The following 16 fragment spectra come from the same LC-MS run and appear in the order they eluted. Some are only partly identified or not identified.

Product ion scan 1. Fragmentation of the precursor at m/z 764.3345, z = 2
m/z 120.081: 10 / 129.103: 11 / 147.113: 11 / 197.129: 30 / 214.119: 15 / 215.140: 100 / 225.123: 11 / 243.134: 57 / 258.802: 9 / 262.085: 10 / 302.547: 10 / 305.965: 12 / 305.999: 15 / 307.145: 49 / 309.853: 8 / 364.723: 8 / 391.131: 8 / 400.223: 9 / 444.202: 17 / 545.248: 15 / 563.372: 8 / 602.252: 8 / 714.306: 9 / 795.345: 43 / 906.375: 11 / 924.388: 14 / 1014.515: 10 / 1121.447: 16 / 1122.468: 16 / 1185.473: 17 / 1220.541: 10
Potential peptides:
#1 EIVNM[+15.9949]ESYTHC[+57.0215]K isolated at M+1 [99%]
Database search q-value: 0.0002 | Source protein: Glutamate carboxypeptidase, M20 family (CD630_28220, Q183Q5)
Annotated peaks: 129.103 (y1-18) | 147.113 (y1) | 214.119 (int. VN) | 215.140 (a2) | 225.123 (b2-18) | 243.134 (b2) | 262.085 (int. NM[+15.9949]) | 307.145 (y2) | 391.131 (int. NM[+15.9949]E) | 444.202 (y3) | 545.248 (y4) | 602.252 (b10-17^2) | 714.306 (b6-18) | 795.345 (y6) | 906.375 (y7-18) | 924.388 (y7) | 1185.473 (y9) | 1220.541 (y10-64)

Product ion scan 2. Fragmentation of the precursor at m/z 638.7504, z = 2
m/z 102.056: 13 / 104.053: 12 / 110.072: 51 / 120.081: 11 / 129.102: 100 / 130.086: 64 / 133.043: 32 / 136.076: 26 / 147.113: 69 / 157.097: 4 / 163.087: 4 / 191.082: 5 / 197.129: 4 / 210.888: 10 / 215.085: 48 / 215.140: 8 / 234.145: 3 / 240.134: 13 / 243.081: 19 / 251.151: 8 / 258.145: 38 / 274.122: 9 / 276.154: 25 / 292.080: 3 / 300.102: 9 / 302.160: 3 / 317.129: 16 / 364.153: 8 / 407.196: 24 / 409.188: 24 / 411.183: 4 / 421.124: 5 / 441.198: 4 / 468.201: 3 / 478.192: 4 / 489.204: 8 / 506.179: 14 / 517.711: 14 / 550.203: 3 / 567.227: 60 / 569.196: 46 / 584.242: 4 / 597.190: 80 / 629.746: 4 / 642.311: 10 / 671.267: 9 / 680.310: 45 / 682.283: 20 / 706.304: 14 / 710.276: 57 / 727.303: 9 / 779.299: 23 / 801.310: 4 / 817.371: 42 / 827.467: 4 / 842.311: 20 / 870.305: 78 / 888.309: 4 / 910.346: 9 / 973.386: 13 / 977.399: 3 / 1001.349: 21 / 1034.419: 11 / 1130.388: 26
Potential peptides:
#1 C[+39.9949]VGC[+57.0215]HLC[+57.0215]MEK [75%]
#2 anything else [25%]
Annotated peaks: 102.056 (immonium E) | 104.053 (immonium M) | 110.072 (immonium H) | 129.102 (y1-18) | 130.086 (y1-17) | 133.043 (immonium C(cam)) | 147.113 (y1) | 157.097 (int. VG) | 215.085 (a2) | 243.081 (b2) | 251.151 (int. HL) | 258.145 (y2-18) | 274.122 (int. LC[+57.0215]) | 276.154 (y2) | 292.080 (int. C[+57.0215]M) | 300.102 (b3) | 317.129 (int. VGC[+57.0215]) | 407.196 (y3) | 409.188 (y6^2) | 411.183 (int. C[+57.0215]HL) | 421.124 (int. C[+57.0215]ME) | 468.201 (int. GC[+57.0215]HL) | 489.204 (y7^2) | 517.711 (y8^2) | 550.203 (y4-17) | 567.227 (y4) | 569.196 (a5) | 597.190 (b5) | 629.746 (prec-18^2) | 680.310 (y5) | 682.283 (a6) | 710.276 (b6) | 817.371 (y6) | 842.311 (a7) | 870.305 (b7) | 977.399 (y7) | 1001.349 (b8) | 1034.419 (y8) | 1130.388 (b9)

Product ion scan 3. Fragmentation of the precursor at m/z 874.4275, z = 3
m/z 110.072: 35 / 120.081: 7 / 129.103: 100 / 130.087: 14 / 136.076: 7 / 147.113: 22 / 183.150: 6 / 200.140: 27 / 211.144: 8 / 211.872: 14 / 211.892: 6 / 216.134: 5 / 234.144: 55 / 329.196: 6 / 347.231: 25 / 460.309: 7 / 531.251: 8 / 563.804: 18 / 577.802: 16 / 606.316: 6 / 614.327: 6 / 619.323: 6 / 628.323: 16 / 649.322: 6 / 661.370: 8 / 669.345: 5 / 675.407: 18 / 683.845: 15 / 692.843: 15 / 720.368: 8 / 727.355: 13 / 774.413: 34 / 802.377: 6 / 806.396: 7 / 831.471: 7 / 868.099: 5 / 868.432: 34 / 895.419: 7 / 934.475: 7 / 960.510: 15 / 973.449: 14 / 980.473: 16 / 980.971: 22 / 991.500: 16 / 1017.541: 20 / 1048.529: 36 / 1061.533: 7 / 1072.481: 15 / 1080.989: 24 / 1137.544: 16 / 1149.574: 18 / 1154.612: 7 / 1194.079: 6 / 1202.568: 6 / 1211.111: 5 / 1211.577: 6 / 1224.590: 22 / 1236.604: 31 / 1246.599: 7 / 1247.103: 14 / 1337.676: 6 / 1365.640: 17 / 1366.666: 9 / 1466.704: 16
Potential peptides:
#1 KAFSNLGIEGHTESTGGGSDTNILSK isolated at M+1 [90%]
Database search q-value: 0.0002 | Source protein: Peptidase T, M20B family (CD630_35210, Q181C0)
Annotated peaks: 110.072 (immonium H) | 120.081 (immonium F) | 129.103 (y1-18) | 130.087 (y1-17) | 147.113 (y1) | 200.140 (b2) | 216.134 (y2-18) | 234.144 (y2) | 329.196 (b3-18) | 347.231 (y3) | 460.309 (y4) | 531.251 (b5-17) | 577.802 (b11^2) | 619.323 (b12-18^2) | 628.323 (b12^2) | 661.370 (b6) | 675.407 (y6) | 683.845 (b13-18^2) | 692.843 (b13^2) | 727.355 (b14-18^2) | 802.377 (y16^2) | 806.396 (b16-18^2) | 831.471 (b8) | 868.099 (prec-18^3) | 868.432 (prec-17^3) | 895.419 (y18^2) | 934.475 (y9) | 960.510 (b9) | 973.449 (b20^2) | 980.473 (y20^2) | 980.971 (y20^2+i) | 991.500 (y10) | 1017.541 (b10) | 1048.529 (y11) | 1072.481 (b22-17^2) | 1080.989 (b22^2) | 1137.544 (b23^2) | 1149.574 (y12) | 1154.612 (b11) | 1194.079 (b24^2) | 1202.568 (y24-17^2) | 1236.604 (y13) | 1246.599 (y25^2) | 1247.103 (y25^2+i) | 1365.640 (y14) | 1366.666 (b13-18) | 1466.704 (y15)

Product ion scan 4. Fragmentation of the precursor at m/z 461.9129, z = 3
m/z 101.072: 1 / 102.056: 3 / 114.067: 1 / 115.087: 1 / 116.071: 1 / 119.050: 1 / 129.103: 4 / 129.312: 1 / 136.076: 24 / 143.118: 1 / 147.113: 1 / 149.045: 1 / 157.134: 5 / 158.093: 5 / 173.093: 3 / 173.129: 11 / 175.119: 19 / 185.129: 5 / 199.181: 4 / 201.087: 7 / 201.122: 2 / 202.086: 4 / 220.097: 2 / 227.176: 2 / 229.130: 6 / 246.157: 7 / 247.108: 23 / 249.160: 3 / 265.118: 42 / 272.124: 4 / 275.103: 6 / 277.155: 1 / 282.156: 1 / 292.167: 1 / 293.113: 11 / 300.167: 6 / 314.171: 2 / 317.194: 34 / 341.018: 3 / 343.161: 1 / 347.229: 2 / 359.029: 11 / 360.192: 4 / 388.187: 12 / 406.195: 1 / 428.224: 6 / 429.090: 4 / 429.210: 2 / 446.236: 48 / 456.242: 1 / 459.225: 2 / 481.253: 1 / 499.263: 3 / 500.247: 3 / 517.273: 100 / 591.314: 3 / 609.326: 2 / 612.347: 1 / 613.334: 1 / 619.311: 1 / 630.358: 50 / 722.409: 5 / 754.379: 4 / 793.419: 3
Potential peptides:
#1 YKGIEYLAEAAR [99%]
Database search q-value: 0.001 | Source protein: Uncharacterized protein (CD630_15810, Q186D6)
Annotated peaks: 102.056 (immonium E) | 136.076 (immonium Y) | 157.134 (int. LA-28) | 158.093 (y1-17) | 173.093 (int. AE-28) | 175.119 (y1) | 185.129 (int. LA) | 201.087 (int. AE) | 229.130 (y2-17) | 246.157 (y2) | 249.160 (int. YL-28) | 265.118 (int. EY-28) | 272.124 (int. AEA) | 275.103 (int. EY-18) | 277.155 (int. YL) | 292.167 (b2) | 293.113 (int. EY) | 300.167 (y3-17) | 314.171 (int. LAE) | 317.194 (y3) | 343.161 (int. AEAA) | 388.187 (int. IEY-18) | 406.195 (int. IEY) | 428.224 (y4-18) | 429.210 (y4-17) | 446.236 (y4) | 456.242 (prec-17^3) | 499.263 (y5-18) | 500.247 (y5-17) | 517.273 (y5) | 591.314 (b5) | 612.347 (y6-18) | 613.334 (y6-17) | 630.358 (y6) | 754.379 (b6) | 793.419 (y7)

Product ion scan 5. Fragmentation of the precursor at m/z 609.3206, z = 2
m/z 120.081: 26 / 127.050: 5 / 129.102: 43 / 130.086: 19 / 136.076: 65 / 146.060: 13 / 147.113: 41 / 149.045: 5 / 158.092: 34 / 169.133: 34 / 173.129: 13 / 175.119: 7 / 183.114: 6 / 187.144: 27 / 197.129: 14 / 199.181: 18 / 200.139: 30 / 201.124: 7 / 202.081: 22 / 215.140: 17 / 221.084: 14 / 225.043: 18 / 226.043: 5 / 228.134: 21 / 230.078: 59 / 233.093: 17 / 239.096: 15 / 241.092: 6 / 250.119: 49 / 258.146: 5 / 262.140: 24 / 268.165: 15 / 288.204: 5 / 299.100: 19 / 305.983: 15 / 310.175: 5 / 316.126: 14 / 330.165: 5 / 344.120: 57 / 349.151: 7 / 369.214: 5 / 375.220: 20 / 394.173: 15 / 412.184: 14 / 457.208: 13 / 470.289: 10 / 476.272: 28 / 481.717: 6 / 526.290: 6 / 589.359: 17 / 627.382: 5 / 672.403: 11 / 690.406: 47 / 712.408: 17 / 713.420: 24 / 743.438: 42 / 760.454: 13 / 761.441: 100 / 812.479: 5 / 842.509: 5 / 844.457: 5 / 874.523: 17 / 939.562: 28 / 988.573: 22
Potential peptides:
#1 [+57.0215]-GDNIATLTLDK [75%]
#2 anything else [25%]
Annotated peaks: 129.102 (y1-18) | 130.086 (y1-17) | 147.113 (y1) | 187.144 (int. TL-28) | 197.129 (int. TL-18) | 200.139 (int. NI-28) | 202.081 (a2) | 215.140 (int. TL) | 228.134 (int. NI) | 230.078 (b2) | 262.140 (y2) | 316.126 (a3) | 330.165 (int. TLD) | 344.120 (b3) | 375.220 (y3) | 457.208 (b4) | 476.272 (y4) | 589.359 (y5) | 672.403 (y6-18) | 690.406 (y6) | 743.438 (y7-18) | 761.441 (y7) | 874.523 (y8) | 988.573 (y9)

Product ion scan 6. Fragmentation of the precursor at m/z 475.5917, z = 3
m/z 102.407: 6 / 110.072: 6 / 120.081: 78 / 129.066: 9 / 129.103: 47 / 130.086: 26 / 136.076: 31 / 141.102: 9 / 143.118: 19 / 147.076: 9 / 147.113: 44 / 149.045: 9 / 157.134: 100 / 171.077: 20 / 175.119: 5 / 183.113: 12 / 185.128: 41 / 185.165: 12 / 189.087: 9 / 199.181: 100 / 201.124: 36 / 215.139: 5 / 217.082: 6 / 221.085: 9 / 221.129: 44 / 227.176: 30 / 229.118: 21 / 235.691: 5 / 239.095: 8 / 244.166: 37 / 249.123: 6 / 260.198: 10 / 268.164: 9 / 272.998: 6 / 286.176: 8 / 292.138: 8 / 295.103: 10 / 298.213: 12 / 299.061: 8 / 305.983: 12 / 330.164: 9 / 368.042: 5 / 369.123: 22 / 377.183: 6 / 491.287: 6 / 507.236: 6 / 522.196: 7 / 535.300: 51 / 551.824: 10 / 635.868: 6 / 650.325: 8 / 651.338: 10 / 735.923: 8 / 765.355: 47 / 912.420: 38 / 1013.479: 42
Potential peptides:
#1 LIAITFDDGPHPK isolated at M+1 [99%]
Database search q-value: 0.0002 | Source protein: Exported polysaccharide deacetylase (CD630_14440, Q18BW4)
Annotated peaks: 110.072 (immonium H) | 120.081 (immonium F) | 129.103 (y1-18) | 130.086 (y1-17) | 147.113 (y1) | 157.134 (int. IA-28) | 185.128 (int. IA) | 199.181 (a2) | 215.139 (int. IT) | 221.129 (int. TF-28) | 227.176 (b2) | 244.166 (y2) | 249.123 (int. TF) | 268.164 (int. AIT-18) | 286.176 (int. AIT) | 292.138 (int. GPH) | 298.213 (b3) | 507.236 (y9^2) | 535.300 (y5) | 650.325 (y6) | 765.355 (y7) | 912.420 (y8) | 1013.479 (y9)

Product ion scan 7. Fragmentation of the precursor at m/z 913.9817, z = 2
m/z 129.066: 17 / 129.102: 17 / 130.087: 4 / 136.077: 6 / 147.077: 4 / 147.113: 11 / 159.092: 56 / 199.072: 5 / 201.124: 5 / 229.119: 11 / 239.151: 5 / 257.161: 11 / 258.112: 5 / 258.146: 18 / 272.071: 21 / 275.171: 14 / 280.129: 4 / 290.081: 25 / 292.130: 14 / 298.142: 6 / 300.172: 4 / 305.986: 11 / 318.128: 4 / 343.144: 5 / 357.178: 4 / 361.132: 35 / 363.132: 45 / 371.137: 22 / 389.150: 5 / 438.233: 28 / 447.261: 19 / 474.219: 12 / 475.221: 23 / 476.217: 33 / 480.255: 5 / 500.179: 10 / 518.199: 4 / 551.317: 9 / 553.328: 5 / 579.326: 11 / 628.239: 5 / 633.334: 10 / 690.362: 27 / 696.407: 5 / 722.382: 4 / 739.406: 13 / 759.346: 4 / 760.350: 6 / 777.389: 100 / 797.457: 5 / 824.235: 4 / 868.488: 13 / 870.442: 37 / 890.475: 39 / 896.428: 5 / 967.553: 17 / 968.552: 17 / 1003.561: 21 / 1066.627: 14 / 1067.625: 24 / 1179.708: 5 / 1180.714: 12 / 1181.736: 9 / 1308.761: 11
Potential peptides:
#1 EC[+57.0215]VEQIVVATHAVLEK isolated at M+2 [99%]
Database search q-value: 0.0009 | Source protein: Cell shape-determining protein MreB (mreB1, Q18CM0)
Annotated peaks: 129.102 (y1-18) | 130.087 (y1-17) | 147.113 (y1) | 258.146 (y2-18) | 272.071 (b2-18) | 290.081 (b2) | 371.137 (b3-18) | 389.150 (b3) | 500.179 (b4-18) | 518.199 (b4) | 628.239 (b5-18) | 696.407 (y6) | 759.346 (b6) | 760.350 (b6+i) | 797.457 (y7) | 868.488 (y8) | 967.553 (y9) | 968.552 (y9+i) | 1066.627 (y10) | 1067.625 (y10+i) | 1179.708 (y11) | 1180.714 (y11+i)

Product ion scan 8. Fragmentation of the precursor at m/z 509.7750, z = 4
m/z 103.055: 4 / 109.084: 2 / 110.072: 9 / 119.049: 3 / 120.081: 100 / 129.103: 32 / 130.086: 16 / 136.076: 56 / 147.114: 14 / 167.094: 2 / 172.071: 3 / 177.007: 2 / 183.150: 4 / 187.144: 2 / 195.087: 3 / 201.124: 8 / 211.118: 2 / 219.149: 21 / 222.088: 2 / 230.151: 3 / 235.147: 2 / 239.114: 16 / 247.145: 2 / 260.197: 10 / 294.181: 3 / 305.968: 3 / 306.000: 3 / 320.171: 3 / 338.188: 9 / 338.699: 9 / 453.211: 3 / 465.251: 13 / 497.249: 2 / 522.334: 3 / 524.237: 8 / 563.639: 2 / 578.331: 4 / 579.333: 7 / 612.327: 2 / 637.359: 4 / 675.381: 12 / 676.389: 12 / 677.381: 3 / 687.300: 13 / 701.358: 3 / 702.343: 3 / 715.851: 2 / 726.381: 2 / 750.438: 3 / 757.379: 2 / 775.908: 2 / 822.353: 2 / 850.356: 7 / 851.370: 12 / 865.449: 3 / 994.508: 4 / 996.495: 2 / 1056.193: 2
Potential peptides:
#1 FVTHVDITKEDLDYVLK isolated at M+1 [99%]
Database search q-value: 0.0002 | Source protein: Low specificity L-threonine aldolase (ltaE, Q182T0)
Annotated peaks: 110.072 (immonium H) | 120.081 (immonium F) | 129.103 (y1-18) | 130.086 (y1-17) | 136.076 (immonium Y) | 147.114 (y1) | 201.124 (int. VT) | 211.118 (int. TH-28) | 219.149 (a2) | 230.151 (int. TK) | 239.114 (int. TH) | 247.145 (b2) | 260.197 (y2) | 453.211 (int. THVD) | 522.334 (y4) | 612.327 (y10^2) | 637.359 (y5) | 726.381 (y12^2) | 750.438 (y6) | 757.379 (b13^2) | 775.908 (y13^2) | 994.508 (y8)

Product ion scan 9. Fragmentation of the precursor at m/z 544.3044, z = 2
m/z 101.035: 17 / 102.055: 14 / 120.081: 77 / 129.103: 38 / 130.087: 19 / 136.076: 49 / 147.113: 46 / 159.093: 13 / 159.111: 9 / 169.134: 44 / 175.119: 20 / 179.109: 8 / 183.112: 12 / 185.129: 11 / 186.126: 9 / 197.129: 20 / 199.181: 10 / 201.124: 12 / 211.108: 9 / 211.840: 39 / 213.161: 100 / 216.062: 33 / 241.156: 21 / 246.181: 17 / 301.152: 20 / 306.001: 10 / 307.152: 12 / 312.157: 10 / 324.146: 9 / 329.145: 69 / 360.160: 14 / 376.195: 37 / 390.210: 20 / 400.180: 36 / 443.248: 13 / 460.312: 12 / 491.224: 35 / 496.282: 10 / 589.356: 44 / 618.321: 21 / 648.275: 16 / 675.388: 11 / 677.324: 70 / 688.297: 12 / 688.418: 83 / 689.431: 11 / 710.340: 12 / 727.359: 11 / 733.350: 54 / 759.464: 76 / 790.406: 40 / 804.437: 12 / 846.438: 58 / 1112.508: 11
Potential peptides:
#1 [+43.0058]-GDLAVETLVK [90%]
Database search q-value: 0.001 | Source protein: Glycine reductase complex component C subunit alpha (Protein PC alpha) (grdD, Q185M1)
Annotated peaks: 101.035 (b1) | 102.055 (immonium E) | 129.103 (y1-18) | 130.087 (y1-17) | 147.113 (y1) | 216.062 (b2) | 246.181 (y2) | 301.152 (a3) | 329.145 (b3) | 400.180 (b4) | 443.248 (int. VETL) | 460.312 (y4) | 589.356 (y5) | 688.418 (y6) | 759.464 (y7)

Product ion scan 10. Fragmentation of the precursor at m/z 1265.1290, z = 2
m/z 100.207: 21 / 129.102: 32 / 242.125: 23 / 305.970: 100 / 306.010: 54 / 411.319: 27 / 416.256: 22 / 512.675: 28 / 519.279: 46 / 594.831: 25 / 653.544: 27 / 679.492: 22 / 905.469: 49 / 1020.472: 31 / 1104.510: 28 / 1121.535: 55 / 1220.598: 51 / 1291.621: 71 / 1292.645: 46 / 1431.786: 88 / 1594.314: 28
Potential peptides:
#1 EIVNKDFEYVAVTDGDTLSIGDK isolated at M+1 [90%]
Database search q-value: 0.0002 | Source protein: Oxidoreductase (CD630_16230, Q186H7)
Annotated peaks: 129.102 (y1-18) | 519.279 (y5) | 905.469 (y9) | 1020.472 (y10) | 1104.510 (y11-17) | 1121.535 (y11) | 1220.598 (y12) | 1291.621 (y13)

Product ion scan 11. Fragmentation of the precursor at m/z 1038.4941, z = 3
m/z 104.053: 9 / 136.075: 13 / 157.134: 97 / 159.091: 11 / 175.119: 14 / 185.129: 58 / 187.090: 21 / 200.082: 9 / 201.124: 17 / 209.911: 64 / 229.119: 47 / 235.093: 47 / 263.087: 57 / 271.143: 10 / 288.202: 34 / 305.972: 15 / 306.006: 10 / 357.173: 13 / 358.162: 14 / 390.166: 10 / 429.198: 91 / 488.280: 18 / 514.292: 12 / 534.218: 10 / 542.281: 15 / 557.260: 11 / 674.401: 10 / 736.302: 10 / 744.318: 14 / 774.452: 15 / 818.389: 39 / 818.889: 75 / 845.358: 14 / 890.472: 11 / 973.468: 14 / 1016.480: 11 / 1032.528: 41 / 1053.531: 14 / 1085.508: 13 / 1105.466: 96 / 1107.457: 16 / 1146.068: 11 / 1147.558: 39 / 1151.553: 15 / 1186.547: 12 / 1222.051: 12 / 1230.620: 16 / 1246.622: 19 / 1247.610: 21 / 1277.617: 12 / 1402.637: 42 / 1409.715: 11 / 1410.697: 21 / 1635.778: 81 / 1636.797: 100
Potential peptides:
#1 AIEDIQAAM[+15.9949]TGMLDPEYVDEETGKAEIR isolated at M+2 [60%]
#2 AIEDIQAAMTGM[+15.9949]LDPEYVDEETGKAEIR isolated at M+2 [30%]
The peaks do not settle the modification site.
Source protein: Translation initiation factor IF-2 (infB, Q18BH4)
Annotated peaks (top candidate): 104.053 (immonium M) | 136.075 (immonium Y) | 157.134 (a2) | 175.119 (y1) | 185.129 (b2) | 288.202 (y2) | 358.162 (int. IED) | 390.166 (int. PEY) | 429.198 (b4) | 488.280 (y4) | 542.281 (b5) | 774.452 (y7) | 818.389 (y14^2) | 818.889 (y14^2+i) | 1016.480 (prec-64^3) | 1032.528 (y9) | 1147.558 (y10) | 1246.622 (y11) | 1635.778 (y14)

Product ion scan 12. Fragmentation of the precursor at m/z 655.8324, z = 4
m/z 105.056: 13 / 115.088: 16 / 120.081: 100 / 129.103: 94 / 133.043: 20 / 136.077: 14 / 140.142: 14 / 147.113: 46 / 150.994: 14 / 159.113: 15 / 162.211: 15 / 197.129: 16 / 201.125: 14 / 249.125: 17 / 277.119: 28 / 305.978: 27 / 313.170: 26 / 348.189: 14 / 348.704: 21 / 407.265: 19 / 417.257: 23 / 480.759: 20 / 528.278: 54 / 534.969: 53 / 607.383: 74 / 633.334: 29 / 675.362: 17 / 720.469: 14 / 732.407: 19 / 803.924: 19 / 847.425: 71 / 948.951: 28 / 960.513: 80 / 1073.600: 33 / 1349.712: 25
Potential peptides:
#1 VKEGNPVC[+57.0215]ESGIFEILDVTDKNR isolated at M+1 [90%]
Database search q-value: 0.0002 | Source protein: L-threonine 3-dehydrogenase (CD630_17920, Q187A2)
Annotated peaks: 120.081 (immonium F) | 133.043 (immonium C(cam)) | 197.129 (int. PV) | 201.125 (int. VT) | 249.125 (int. FE-28) | 277.119 (int. FE) | 313.170 (b6^2) | 417.257 (y3) | 480.759 (y8^2) | 528.278 (b5) | 633.334 (y5) | 675.362 (y11^2) | 732.407 (y6) | 803.924 (y14^2) | 847.425 (y7) | 960.513 (y8) | 1073.600 (y9) | 1349.712 (y11)

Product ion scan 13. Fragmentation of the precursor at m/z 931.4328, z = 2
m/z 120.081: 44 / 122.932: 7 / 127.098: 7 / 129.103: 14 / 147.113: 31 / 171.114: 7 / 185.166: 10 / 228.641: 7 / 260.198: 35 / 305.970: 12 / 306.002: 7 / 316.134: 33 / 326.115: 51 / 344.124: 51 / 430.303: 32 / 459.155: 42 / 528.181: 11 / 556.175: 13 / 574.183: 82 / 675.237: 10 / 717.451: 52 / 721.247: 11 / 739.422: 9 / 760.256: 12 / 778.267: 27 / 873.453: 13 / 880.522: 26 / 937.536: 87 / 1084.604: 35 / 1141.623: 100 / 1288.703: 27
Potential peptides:
#1 C[+39.9949]SIDDFGFGYSSLGILK [70%]
#2 anything else [30%]
Annotated peaks: 120.081 (immonium F) | 129.103 (y1-18) | 147.113 (y1) | 171.114 (int. LG) | 260.198 (y2) | 316.134 (a3) | 326.115 (b3-18) | 344.124 (b3) | 430.303 (y4) | 459.155 (b4) | 556.175 (b5-18) | 574.183 (b5) | 717.451 (y7) | 721.247 (b6) | 760.256 (b7-18) | 778.267 (b7) | 880.522 (y8) | 937.536 (y9) | 1084.604 (y10) | 1141.623 (y11) | 1288.703 (y12)

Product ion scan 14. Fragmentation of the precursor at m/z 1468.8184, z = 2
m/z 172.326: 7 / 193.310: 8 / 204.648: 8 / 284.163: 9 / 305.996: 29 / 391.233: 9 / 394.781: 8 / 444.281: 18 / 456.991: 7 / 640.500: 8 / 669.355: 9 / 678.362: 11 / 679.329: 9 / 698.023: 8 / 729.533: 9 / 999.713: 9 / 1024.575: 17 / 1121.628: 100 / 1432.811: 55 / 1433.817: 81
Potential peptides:
#1 SLTTVQGLQSEIFVPITPPPVWTPVTK isolated at M+1 [60%]
#2 anything else [40%]
Annotated peaks: 284.163 (b3-18) | 391.233 (int. PPPV) | 444.281 (y4) | 669.355 (b7-18) | 678.362 (int. PPPVWT) | 1024.575 (y9) | 1121.628 (y10) | 1432.811 (y13) | 1433.817 (y13+i)

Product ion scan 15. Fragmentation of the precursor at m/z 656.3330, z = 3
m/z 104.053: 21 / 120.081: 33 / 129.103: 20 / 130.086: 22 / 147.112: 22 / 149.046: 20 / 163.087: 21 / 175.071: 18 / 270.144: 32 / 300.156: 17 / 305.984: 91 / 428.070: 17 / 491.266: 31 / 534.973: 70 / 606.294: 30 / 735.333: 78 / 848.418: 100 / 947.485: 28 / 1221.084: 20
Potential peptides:
#1 SSIIDALSTMVIEDNMVK isolated at M+1 [90%]
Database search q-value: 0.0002 | Source protein: Glyceraldehyde-3-phosphate dehydrogenase (gapB, Q186X6)
Annotated peaks: 104.053 (immonium M) | 129.103 (y1-18) | 130.086 (y1-17) | 147.112 (y1) | 175.071 (b2) | 270.144 (b3-18) | 300.156 (int. IDA) | 491.266 (y4) | 606.294 (y5) | 735.333 (y6) | 848.418 (y7) | 947.485 (y8)

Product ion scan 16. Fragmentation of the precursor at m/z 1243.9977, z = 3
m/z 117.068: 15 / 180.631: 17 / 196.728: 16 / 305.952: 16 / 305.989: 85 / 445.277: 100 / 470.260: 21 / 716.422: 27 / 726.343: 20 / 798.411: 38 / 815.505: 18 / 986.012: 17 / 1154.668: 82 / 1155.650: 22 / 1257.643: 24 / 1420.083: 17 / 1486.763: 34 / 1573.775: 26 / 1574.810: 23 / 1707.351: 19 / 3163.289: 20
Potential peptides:
#1 VIGIGEM[+15.9949]GIANTTPSTAIISVISGC[+57.0215]DPLEVTGIGAGLK isolated at M+2 [55%]
#2 anything else [45%]
Annotated peaks: 445.277 (y5) | 470.260 (int. PSTAI) | 716.422 (y8) | 815.505 (y9) | 1154.668 (y12) | 1486.763 (y15) | 1573.775 (y16)

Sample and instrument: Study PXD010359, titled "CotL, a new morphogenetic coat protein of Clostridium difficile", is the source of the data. The sample was obtained from Clostridioides difficile 630. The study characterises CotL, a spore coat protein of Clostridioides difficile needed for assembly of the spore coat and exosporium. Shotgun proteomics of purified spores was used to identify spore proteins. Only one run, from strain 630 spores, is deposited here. Sample details: strain: 630; material: spores; extract: total spore proteins, urea 8 M. Proteolytic enzyme: trypsin. Instrument used: Q Exactive HF. Fragmentation used: HCD.